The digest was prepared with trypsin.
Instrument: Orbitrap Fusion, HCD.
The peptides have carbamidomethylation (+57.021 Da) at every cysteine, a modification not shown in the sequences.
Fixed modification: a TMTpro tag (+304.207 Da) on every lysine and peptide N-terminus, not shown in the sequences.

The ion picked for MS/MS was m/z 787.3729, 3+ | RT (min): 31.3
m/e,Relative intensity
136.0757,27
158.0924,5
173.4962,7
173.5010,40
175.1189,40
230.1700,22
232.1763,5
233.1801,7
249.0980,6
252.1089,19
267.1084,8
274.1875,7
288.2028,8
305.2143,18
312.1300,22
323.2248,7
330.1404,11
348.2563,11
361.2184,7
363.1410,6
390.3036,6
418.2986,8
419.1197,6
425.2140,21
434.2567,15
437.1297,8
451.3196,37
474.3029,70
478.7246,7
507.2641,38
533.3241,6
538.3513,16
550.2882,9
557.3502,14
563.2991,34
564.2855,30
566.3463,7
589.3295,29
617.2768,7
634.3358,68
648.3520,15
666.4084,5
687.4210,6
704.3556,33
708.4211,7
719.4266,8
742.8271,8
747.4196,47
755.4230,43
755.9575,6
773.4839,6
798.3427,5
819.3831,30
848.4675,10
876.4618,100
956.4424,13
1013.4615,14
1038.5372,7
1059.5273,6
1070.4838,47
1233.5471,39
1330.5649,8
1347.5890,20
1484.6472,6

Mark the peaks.
y1+ +R 175.1189; y2+ +V 274.1875; y3+ +S 361.2184; y4+ +L 474.3029; y5+ +D 589.3295; y6+ +D 704.3556; y7+ +D 819.3831; y8+ +H 956.4424; y8++ 478.7246; y9+ +G 1013.4615; y10+ +G 1070.4838; y11+ +Y 1233.5471; y11++ 617.2768; y12+ +N 1347.5890; y13+ +H 1484.6472; y13++ 742.8271; b1+ +E 434.2567; b2+ +E 563.2991; b3+ +A 634.3358; b4+ +I 747.4196; b5+ +E 876.4618; b6++ +H 507.2641; b7++ +N 564.2855; y1-NH3+ 158.0924; y12-NH3+ 1330.5649; y14-H2O++ 798.3427; a4+ 719.4266; a5+ 848.4675; int EH-H2O 249.0980; int HN 252.1089; int EH 267.1084; imm. Y 136.0757; whole tag 305.2143

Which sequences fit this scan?
EEAIEHNYGGHDDDLSVR - 0.99